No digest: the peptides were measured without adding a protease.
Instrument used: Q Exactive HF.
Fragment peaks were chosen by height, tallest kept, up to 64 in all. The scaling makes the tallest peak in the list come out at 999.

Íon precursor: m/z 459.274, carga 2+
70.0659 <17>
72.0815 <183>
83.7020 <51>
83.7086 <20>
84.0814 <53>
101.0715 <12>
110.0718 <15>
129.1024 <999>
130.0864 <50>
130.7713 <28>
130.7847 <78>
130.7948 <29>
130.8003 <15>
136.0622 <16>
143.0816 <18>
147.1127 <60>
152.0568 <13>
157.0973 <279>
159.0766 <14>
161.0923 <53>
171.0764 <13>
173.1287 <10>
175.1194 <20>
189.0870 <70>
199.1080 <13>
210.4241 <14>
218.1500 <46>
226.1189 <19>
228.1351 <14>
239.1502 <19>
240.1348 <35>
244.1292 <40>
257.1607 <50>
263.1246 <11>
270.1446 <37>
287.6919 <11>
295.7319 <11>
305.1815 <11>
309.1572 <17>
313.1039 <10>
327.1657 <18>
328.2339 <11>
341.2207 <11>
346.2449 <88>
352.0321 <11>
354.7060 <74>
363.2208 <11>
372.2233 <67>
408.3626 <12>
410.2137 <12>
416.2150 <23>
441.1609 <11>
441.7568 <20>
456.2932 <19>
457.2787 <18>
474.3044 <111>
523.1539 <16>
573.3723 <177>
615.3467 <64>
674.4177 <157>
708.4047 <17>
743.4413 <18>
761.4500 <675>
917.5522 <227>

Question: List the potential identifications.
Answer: GVSTVQKAK (confidence 99%)

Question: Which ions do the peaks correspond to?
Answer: {"72.0815": "immonium V", "84.0814": "immonium K-NH3", "101.0715": "immonium Q", "129.1024": "a2", "130.0864": "y1-NH3", "147.1127": "y1", "157.0973": "b2", "161.0923": "int. ST-CO", "171.0764": "int. ST-H2O", "189.0870": "int. ST", "218.1500": "y2", "226.1189": "b3-H2O", "228.1351": "int. VQ", "244.1292": "b3", "257.1607": "int. QK", "327.1657": "b4-H2O", "328.2339": "y3-H2O", "346.2449": "y3", "372.2233": "y7-H2O²⁺", "416.2150": "int. STVQ", "456.2932": "y4-H2O", "457.2787": "y4-NH3", "474.3044": "y4", "573.3723": "y5", "674.4177": "y6", "743.4413": "y7-H2O", "761.4500": "y7"}

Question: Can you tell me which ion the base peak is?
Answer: The identity of the m/z 129.1024 peak is a2: the first 2 residues (GV), charge 1+, minus CO.

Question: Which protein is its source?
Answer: G patch domain-containing protein 4 (GPATCH4, Q5T3I0), residues 431 to 439.

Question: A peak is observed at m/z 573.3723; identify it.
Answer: The peak at m/z 573.3723 belongs to y5, i.e. the last 5 residues (VQKAK), charge 1+.

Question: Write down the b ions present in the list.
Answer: b2 and b3.